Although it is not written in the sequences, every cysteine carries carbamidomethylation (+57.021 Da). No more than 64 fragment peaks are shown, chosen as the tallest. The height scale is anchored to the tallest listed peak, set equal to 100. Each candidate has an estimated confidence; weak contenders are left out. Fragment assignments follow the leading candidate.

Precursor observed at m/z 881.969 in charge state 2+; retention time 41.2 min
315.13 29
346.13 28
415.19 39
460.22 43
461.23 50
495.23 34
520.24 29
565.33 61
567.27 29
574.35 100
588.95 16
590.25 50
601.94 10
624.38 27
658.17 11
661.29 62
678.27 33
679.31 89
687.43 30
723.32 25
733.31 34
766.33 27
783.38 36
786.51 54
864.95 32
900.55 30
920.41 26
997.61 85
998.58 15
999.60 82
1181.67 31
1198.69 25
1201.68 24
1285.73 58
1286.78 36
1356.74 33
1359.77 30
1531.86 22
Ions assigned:
574.35 → y5
687.43 → y6
786.51 → y7
900.55 → y9
997.61 → y10
1198.69 → y12
1285.73 → y13
1356.74 → y14
679.31 → b7
766.33 → b8
920.41 → b10
1181.67 → y12-NH3
460.22 → b5-H2O
661.29 → b7-H2O
Call: ASTFASNSPGGVINLISK - low; else ASTFASNSPGGVINLLSK - low
These differ only by I and L, which have the same mass.
Measured neutral mass: 1761.923 Da

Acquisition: Derived from Caulobacter vibrioides NA1000. Sample details: strain: NA1000; medium: PYE. The peptides come from proteins digested with trypsin. The measurements were made on timsTOF Pro.